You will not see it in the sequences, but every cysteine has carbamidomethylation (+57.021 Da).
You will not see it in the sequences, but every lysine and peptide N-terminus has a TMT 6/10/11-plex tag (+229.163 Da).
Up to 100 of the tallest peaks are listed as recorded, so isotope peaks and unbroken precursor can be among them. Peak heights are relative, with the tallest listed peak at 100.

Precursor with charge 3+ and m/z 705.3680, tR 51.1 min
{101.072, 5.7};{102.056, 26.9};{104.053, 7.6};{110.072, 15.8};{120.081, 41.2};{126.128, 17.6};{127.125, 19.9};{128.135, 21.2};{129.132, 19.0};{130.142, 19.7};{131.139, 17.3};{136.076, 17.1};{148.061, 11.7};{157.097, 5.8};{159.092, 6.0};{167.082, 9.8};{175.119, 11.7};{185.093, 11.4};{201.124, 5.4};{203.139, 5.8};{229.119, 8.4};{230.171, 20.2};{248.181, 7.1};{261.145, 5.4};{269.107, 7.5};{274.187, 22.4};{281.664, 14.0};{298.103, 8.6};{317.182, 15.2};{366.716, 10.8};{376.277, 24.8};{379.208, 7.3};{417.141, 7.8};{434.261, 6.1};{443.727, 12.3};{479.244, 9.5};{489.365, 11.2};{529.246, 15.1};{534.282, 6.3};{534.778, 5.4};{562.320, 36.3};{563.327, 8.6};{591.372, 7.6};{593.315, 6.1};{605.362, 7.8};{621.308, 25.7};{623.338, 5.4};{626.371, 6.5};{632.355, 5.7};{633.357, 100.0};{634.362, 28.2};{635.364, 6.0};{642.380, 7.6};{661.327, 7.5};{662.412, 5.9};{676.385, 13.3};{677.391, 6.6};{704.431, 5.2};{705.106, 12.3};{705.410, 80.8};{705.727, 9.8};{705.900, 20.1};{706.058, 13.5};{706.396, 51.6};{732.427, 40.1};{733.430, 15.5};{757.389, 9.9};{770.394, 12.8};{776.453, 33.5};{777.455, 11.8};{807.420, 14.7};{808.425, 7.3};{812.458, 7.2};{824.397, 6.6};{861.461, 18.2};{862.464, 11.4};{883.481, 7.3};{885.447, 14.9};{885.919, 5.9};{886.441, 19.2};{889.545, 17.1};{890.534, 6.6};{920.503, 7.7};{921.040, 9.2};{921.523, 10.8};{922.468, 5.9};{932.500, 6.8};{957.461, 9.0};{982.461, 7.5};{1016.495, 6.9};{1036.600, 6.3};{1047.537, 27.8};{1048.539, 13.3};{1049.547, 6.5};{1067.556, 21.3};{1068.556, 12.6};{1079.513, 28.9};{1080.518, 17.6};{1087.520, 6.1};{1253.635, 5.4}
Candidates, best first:
#1 GFQAVEADPSLLQHMLE [almost certain]
Mods: only the fixed ones; Formula: C91[13C]4H149N22[15N]O29S; Intensity explained: 48%; Bond coverage: 12 of 16; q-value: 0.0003; Residues the ladder does not order: G1-F2, P9-S10, L12-Q13, H14-M15
Annotation: 101.072 is imm(Q), 102.056 is imm(E), 104.053 is imm(M), 110.072 is imm(H), 120.081 is imm(F), 126.128 is reporter ion, 127.125 is reporter ion, 128.135 is reporter ion, 129.132 is reporter ion, 130.142 is reporter ion, 131.139 is reporter ion, 148.061 is y(1), 230.171 is tag ion, 261.145 is y(2), 379.208 is internal LQH, 434.261 is b(2), 529.246 is y(4), 534.282 is y(9)²⁺, 534.778 is y(9)²⁺+i, 562.320 is b(3), 563.327 is b(3)+i, 605.362 is a(4), 633.357 is b(4), 634.362 is b(4)+i, 635.364 is b(4)+2i, 676.385 is internal PSLLQH, 677.391 is internal PSLLQH+i, 704.431 is a(5), 732.427 is b(5), 733.430 is b(5)+i, 770.394 is y(6), 861.461 is b(6), 862.464 is b(6)+i, 883.481 is y(7), 932.500 is b(7), 1047.537 is b(8), 1048.539 is b(8)+i, 1049.547 is b(8)+2i, 1067.556 is y(9), 1068.556 is y(9)+i, 1253.635 is y(11)

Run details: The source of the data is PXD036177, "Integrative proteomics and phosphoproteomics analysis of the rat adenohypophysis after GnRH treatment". The origin of the sample is Rattus norvegicus. Sample details: material: adenohypophysis; multiplexed conditions: negative control and GnRH (gonadorelin) treated. The protease used was trypsin. Mass spectrometer: Q Exactive HF. Fragmentation method: HCD.